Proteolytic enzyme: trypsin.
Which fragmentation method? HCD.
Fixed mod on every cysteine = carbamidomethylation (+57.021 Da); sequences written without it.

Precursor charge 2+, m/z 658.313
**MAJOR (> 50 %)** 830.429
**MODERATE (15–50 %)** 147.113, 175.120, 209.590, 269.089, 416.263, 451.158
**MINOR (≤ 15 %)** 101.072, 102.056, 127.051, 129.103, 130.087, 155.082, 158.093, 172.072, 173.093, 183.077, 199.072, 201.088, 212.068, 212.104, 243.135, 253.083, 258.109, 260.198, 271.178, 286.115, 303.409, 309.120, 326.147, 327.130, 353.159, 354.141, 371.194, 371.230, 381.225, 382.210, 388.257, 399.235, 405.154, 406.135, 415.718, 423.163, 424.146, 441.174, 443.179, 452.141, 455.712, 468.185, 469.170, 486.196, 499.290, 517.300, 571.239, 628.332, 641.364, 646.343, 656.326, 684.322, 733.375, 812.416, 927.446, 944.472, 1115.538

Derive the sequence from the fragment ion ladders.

The precursor m/z of 658.313 at charge 2+ translates to a neutral mass of 1314.611 Da.

The y series goes from the C-terminus, and its starting value is water plus a proton (19.018):
y1 147.113: +128.095 = K
y2 260.198: +113.085 = L/I
y3 388.257: +128.059 = Q
y4 517.300: +129.043 = E
y5 646.343: +129.043 = E
y6 733.375: +87.032 = S
y7 830.429: +97.054 = P
y8 944.472: +114.043 = N
y10 1115.538: +171.066 = possibly G + N
From the last y ion to the whole peptide (MH+): 200.08 = possibly A + E

In the b series, reading runs from the N-terminus and begins at a proton (1.007):
b2 201.088: +200.081 = possibly A + E
b3 258.109: +57.021 = G
b5 486.196: +228.087 = possibly M + P, or N + N

Across the two ladders, b 258.109 to the complement of y 944.472: 114.05 = N

That gives [200.081]GNNPSEEQLK; these steps do not settle the rest. L is written for L/I.

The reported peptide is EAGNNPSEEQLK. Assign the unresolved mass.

- EA: calculated 200.080, observed 200.081
Its calculated mass is 1314.605 Da, and the precursor gives 1314.611.

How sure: 99%
Labelled peaks:
147.11,y1
260.20,y2
388.26,y3
517.30,y4
646.34,y5
733.38,y6
830.43,y7
415.72,y7++
944.47,y8
1115.54,y10
201.09,b2
258.11,b3
486.20,b5
129.10,y1-H2O
130.09,y1-NH3
371.23,y3-NH3
499.29,y4-H2O
628.33,y5-H2O
812.42,y7-H2O
927.45,y8-NH3
183.08,b2-H2O
354.14,b4-H2O
468.19,b5-H2O
469.17,b5-NH3
102.06,a1
173.09,a2
172.07,int GN
212.10,int NP
286.12,int GNN
326.15,int NNP
371.19,int EQL
443.18,int PSEE
571.24,int PSEEQ
684.32,int PSEEQL
101.07,imm(Q)